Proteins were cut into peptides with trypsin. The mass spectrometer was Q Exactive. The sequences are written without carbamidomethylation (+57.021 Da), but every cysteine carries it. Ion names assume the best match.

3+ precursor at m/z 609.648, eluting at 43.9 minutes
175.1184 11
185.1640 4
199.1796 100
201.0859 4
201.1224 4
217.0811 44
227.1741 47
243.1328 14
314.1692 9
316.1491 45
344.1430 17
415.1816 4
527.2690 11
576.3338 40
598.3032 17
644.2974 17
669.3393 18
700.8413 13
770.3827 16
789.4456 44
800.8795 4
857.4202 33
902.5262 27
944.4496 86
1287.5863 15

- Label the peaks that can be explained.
  175.1184 -> y1 | 199.1796 -> a2 | 201.0859 -> internal-EA | 201.1224 -> internal-IS | 227.1741 -> b2 | 243.1328 -> internal-LE | 314.1692 -> internal-LEA | 316.1491 -> internal-DIS | 344.1430 -> internal-IDD | 415.1816 -> internal-AIDD | 527.2690 -> y4 | 598.3032 -> y5 | 644.2974 -> y12++ | 669.3393 -> y6 | 700.8413 -> y13++ | 770.3827 -> b7 | 800.8795 -> y15++ | 857.4202 -> y8 | 944.4496 -> y9 | 1287.5863 -> y12

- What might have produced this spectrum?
  1. ILEAIDDISSTAASHQR: 0.99

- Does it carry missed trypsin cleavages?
  No missed cleavages.

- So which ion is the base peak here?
  m/z 199.1796 is labelled a2, which refers to the first 2 residues (IL), charge 1+, minus CO.

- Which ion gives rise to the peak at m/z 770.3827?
  The signal at m/z 770.3827 is annotated b7: the first 7 residues (ILEAIDD), charge 1+.